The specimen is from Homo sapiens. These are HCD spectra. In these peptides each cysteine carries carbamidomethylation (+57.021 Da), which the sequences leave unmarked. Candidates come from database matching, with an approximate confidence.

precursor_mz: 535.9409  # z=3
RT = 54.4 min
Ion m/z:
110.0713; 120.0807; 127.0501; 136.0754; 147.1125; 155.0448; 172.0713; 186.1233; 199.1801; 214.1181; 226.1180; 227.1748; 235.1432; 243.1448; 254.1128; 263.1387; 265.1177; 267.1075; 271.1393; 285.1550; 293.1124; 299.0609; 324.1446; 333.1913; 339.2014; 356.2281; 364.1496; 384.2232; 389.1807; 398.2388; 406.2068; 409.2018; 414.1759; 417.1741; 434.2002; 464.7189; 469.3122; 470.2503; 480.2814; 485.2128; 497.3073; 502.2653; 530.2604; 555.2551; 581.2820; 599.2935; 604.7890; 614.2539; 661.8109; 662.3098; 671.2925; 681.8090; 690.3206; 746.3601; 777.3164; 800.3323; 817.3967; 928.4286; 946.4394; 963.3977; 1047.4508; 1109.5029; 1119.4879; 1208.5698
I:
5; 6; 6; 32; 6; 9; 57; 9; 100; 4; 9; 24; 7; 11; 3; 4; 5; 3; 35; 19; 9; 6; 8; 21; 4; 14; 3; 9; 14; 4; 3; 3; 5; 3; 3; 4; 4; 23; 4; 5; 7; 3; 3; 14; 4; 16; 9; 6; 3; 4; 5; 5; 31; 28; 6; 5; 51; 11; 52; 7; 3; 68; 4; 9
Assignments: 199.1801 = a2, 1109.5029 = y8, 172.0713 = GN internal, 946.4394 = y7, 817.3967 = y6, 271.1393 = GNV internal, 136.0754 = immonium Y, 690.3206 = y11^2+, 746.3601 = y5, 227.1748 = b2, 470.2503 = y3, 333.1913 = y2, 285.1550 = LGN internal, 599.2935 = y4, 555.2551 = y8^2+, 928.4286 = y7-H2O, 604.7890 = y9^2+, 186.1233 = NV-CO internal, 1208.5698 = y9, 293.1124 = YE internal, 384.2232 = LGNV internal, 324.1446 = HW internal, 235.1432 = VY-CO internal, 497.3073 = b5, 147.1125 = y1, 120.0807 = immonium F, 110.0713 = immonium H, 414.1759 = FEH internal, 485.2128 = AFEH internal, 265.1177 = YE-CO internal, 681.8090 = y11-NH3^2+, 480.2814 = b5-NH3, 581.2820 = y4-H2O, 464.7189 = y7-H2O^2+, 263.1387 = VY internal, 398.2388 = b4, 469.3122 = a5, 662.3098 = y10^2+ isotope, 214.1181 = NV internal, 409.2018 = y6^2+, 434.2002 = GNVY internal, 661.8109 = y10^2+, 364.1496 = YEA internal, 267.1075 = EH internal, 530.2604 = precursor-NH3^3+
ID: LLGNVYEAFEHWK
Probability correct: 99%
Modifications: none
Molecular formula: C77H108N18O20
Calculated monoisotopic mass: 1604.7987 Da
Error: +1.3 ppm
Share of listed intensity explained: 86%
Bonds covered: 11 of 12
Source protein: Protein AAR2 homolog (AAR2, Q9Y312)
Species: Homo sapiens
Neutral mass: 1604.801 Da
Stretches of unproven order: none